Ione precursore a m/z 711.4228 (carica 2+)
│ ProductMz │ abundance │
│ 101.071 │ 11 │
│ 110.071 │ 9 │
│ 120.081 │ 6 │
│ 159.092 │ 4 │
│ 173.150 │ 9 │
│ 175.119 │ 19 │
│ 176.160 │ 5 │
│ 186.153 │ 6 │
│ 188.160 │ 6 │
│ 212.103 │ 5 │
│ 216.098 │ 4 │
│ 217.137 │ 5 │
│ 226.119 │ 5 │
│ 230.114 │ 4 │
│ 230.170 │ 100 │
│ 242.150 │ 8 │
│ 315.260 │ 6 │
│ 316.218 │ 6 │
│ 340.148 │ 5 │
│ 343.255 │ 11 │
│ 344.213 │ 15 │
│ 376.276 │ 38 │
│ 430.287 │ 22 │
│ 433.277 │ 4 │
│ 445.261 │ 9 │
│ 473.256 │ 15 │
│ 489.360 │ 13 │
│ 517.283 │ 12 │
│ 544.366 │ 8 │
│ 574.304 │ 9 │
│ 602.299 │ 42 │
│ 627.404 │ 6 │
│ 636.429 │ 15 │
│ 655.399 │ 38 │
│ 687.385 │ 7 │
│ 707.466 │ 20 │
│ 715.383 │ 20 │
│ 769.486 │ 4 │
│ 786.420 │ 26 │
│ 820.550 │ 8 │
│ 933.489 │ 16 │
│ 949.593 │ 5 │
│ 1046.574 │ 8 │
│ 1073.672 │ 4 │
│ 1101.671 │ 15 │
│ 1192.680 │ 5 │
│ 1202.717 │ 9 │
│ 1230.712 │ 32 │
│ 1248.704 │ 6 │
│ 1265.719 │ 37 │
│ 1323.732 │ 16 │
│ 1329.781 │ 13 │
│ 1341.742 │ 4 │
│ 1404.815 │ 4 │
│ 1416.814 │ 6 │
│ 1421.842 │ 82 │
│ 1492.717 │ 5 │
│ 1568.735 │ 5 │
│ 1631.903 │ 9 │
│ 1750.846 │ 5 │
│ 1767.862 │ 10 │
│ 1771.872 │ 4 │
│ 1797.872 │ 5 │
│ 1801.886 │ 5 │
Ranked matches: {"[TMT6plex]-NEEIAFLK[TMT6plex]": "confident"}
Modified residues: a TMT 6/10/11-plex tag on the N-terminus and a TMT 6/10/11-plex tag on K8
Molecular formula: C60[13C]8H110N12[15N]2O18
Calculated monoisotopic mass: 1420.8332 Da
Explained intensity: 53%
Bond coverage: 7 of 7
Protein: Desmin (DES, P17661)
Position in protein: 233-240
Specificity: one end was not made by the enzyme
Ions assigned: whole tag = 230.17, precursor = 1421.84, b3 = 602.30, y1 = 376.28, b5 = 786.42, b4 = 715.38, y4 = 707.47, b6 = 933.49, b2 = 473.26, y3 = 636.43, b1 = 344.21, y2 = 489.36, a3 = 574.30, a2 = 445.26, b7 = 1046.57, y5 = 820.55, a4 = 687.39, F immonium = 120.08, a1 = 316.22, y6 = 949.59

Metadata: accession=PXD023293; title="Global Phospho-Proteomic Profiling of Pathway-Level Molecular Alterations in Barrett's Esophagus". Organism: Homo sapiens. Sample details: material: esophageal biopsy; multiplexed: Barrett's esophagus, paired adjacent normal and non-Barrett's control biopsies. Proteins were digested with trypsin. Instrument: Q Exactive HF-X. The peak lists were processed by MaxQuant, which moves fragments of known charge to their 1+ m/z.